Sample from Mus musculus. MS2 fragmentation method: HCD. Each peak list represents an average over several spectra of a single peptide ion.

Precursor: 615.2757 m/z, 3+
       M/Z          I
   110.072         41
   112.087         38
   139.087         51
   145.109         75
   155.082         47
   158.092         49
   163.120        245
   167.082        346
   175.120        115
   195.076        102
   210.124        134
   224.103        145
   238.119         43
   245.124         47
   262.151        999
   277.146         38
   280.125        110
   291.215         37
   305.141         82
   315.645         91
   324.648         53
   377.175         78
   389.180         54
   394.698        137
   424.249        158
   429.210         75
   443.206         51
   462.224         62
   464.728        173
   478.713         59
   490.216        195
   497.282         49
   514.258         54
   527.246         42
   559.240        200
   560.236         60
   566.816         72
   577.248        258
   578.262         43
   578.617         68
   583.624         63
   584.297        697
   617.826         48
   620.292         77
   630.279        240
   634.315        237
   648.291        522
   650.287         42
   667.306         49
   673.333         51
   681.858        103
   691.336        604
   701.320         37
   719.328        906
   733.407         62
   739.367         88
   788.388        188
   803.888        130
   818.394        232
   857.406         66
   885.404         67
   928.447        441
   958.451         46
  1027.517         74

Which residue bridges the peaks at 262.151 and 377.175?
With a residue mass of 115.027, aspartate (D) matches the gap of 115.024.

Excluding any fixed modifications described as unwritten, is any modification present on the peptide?
Yes, the peptide bears an iTRAQ 4-plex tag on the N-terminus, carbamidomethylation on C1 and phosphorylation on S9.

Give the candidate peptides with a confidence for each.
(+144.10)-C(+57.02)GQSAAVAS(+79.97)PGGSIDSR
Est. probability: 99%
Not ruled out: none found

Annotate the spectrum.
mz,ion
175.120,y1
262.151,y2
377.175,y3
634.315,y6
691.336,y7
788.388,y8
394.698,y8(2+)
305.141,b1
490.216,b3
577.248,b4
648.291,b5
719.328,b6
818.394,b7
158.092,y1-NH3
245.124,y2-NH3
673.333,y7-H2O
857.406,y9-H3PO4
429.210,y9-H3PO4(2+)
928.447,y10-H3PO4
464.728,y10-H3PO4(2+)
1027.517,y11-H3PO4
514.258,y11-H3PO4(2+)
559.240,b4-H2O
630.279,b5-H2O
701.320,b6-H2O
958.451,b9-H3PO4
277.146,a1
462.224,a3
620.292,a5
155.082,internal PG
527.246,internal PGGSID
112.087,imm R-NH3
145.109,tag ion
560.236,b4-H2O+i

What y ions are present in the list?
y1, y2, y3, y6, y7 and y8.

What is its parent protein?
Filamin-A (Flna, Q8BTM8), residues 8 to 24.

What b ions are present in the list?
b1, b3, b4, b5, b6 and b7.

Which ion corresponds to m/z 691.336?
The peak at m/z 691.336 is assigned to y7, which represents the last 7 residues (GGSIDSR), charge 1+.